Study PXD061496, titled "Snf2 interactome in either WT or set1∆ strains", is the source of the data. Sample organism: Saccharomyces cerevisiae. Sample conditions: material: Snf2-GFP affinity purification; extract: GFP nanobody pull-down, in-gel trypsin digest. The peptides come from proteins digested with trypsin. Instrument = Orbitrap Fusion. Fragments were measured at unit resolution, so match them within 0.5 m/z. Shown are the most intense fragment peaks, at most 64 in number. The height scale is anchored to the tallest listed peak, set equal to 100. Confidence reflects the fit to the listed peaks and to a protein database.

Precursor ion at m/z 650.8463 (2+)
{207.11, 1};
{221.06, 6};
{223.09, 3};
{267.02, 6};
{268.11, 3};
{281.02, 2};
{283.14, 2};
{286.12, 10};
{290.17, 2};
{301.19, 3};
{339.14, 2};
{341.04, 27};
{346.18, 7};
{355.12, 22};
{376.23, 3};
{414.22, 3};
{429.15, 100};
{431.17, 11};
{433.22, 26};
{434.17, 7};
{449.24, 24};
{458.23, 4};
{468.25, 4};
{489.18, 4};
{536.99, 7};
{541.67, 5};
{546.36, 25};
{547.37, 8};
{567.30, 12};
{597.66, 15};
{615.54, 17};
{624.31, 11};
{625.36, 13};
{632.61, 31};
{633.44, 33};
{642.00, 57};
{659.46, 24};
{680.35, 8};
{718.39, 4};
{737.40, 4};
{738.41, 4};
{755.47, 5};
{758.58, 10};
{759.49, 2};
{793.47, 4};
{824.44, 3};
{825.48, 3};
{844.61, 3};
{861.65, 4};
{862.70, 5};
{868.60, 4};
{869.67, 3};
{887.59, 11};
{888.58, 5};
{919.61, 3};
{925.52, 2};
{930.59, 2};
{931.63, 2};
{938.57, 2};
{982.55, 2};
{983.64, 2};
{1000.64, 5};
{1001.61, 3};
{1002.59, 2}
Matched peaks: 346.18: y3; 433.22: y4; 546.36: y5; 659.46: y6; 758.58: y7; 887.59: y8; 1000.64: y9; 301.19: b2; 414.22: b3; 755.47: b6; 868.60: b7; 982.55: y9-H2O; 283.14: b2-H2O; 624.31: b5-H2O; 625.36: b5-NH3; 737.40: b6-H2O; 738.41: b6-NH3; 938.57: b8-NH3; 642.00: prec-H2O++; 434.17: y4 isotope; 547.37: y5 isotope; 759.49: y7 isotope; 888.58: y8 isotope; 1001.61: y9 isotope
Best match: [Carbamidomethyl]-ENIEVILSNGR [65%]; E[Carbamidomethyl]NIEVILSNGR [10%]; something unlisted [25%]
These differ only in where the modification sits.